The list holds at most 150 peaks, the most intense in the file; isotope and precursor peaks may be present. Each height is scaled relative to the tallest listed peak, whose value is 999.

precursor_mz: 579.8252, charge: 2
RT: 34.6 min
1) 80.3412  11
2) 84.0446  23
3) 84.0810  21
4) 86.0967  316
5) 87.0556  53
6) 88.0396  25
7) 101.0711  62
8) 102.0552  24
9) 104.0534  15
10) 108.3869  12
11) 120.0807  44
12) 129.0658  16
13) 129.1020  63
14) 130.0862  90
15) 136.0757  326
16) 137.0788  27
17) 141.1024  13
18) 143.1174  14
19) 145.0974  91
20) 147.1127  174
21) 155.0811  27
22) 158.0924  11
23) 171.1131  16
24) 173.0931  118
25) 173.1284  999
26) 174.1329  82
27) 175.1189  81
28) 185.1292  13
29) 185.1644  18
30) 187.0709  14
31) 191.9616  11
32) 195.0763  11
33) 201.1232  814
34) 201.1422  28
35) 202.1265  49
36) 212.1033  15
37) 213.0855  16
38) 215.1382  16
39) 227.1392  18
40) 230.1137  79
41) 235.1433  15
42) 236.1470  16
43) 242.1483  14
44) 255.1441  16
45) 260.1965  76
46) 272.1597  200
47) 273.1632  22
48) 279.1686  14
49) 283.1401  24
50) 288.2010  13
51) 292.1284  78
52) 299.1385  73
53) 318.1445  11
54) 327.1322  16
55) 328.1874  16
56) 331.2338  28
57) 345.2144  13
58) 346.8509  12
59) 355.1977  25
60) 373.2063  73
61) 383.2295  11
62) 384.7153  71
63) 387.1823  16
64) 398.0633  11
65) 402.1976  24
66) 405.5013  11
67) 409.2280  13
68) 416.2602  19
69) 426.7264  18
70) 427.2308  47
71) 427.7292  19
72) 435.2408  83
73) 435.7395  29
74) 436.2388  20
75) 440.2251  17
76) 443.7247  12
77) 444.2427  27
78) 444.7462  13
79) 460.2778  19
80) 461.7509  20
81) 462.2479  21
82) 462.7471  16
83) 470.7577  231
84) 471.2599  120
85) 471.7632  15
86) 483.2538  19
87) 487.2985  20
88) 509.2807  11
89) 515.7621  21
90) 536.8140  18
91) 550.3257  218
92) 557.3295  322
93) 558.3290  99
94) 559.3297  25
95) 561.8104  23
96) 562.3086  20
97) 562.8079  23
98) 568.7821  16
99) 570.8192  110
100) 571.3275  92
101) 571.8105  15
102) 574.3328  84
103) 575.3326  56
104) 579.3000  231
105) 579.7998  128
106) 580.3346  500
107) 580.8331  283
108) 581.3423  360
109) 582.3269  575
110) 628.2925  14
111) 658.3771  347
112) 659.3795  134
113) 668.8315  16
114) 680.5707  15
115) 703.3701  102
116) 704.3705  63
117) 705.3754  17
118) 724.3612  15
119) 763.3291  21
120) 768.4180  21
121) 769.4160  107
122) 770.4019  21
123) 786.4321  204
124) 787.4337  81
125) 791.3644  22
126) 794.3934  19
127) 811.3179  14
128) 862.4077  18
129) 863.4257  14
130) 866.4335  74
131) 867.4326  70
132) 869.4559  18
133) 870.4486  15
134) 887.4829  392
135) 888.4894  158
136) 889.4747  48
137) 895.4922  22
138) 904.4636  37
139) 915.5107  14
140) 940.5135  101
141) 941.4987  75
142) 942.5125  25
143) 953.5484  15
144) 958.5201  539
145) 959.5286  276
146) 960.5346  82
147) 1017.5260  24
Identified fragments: 147.1127 y1; 260.1965 y2; 331.2338 y3; 460.2778 y4; 557.3295 y5; 279.1686 y5++; 658.3771 y6; 786.4321 y7; 887.4829 y8; 444.2427 y8++; 958.5201 y9; 201.1232 b2; 272.1597 b3; 373.2063 b4; 129.1020 y1-H2O; 130.0862 y1-NH3; 768.4180 y7-H2O; 769.4160 y7-NH3; 384.7153 y7-H2O++; 870.4486 y8-NH3; 435.2408 y8-H2O++; 940.5135 y9-H2O; 941.4987 y9-NH3; 470.7577 y9-H2O++; 355.1977 b4-H2O; 483.2538 b5-H2O; 173.1284 a2; 345.2144 a4; 570.8192 precursor-H2O++; 145.0974 AT-CO internal; 155.0811 AT-H2O internal; 173.0931 AT internal; 185.1292 LA internal; 212.1033 TQ-H2O internal; 230.1137 TQ internal; 402.1976 ATQT internal; 84.0446 immonium E-H2O; 84.0810 immonium K-NH3; 86.0967 immonium L/I; 101.0711 immonium Q; 102.0552 immonium E; 174.1329 a2 isotope; 202.1265 b2 isotope; 273.1632 b3 isotope; 435.7395 y8-H2O++ isotope; 436.2388 y8-H2O++ 2nd isotope; 444.7462 y8++ isotope; 471.2599 y9-H2O++ isotope; 471.7632 y9-H2O++ 2nd isotope; 558.3290 y5 isotope; 559.3297 y5 2nd isotope; 659.3795 y6 isotope; 787.4337 y7 isotope; 888.4894 y8 isotope; 959.5286 y9 isotope; 960.5346 y9 2nd isotope
Interpretation: SLATQTPEALK (0.90)
Chemical formula: C50H87N13O18
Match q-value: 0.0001
Organism: Synechocystis sp.
Measured neutral mass: 1157.636 Da
Order not fixed by the main ion series: S1-L2
Looks chimeric with: AGYYESAGALR, charge 2, m/z 579.28; its peaks: 129.0658 b2; 175.1189 y1; 288.2010 y2; 292.1284 b3; 416.2602 y4; 487.2985 y5; 574.3328 y6; 703.3701 y7; 866.4335 y8

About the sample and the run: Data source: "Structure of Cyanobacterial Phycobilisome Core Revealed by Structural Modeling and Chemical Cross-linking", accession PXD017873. Taxonomy: Synechocystis sp. PCC 6803 substr. GT-S. The study aims to model the structure of the cyanobacterial phycobilisome core and its coupling to the photosystems. Isolated phycobilisome core preparations were cross-linked with an isotope-coded cross-linker, and the cross-links were identified by mass spectrometry. The cross-link restraints were combined with homology modeling. enzyme=trypsin. Which instrument? Q Exactive HF.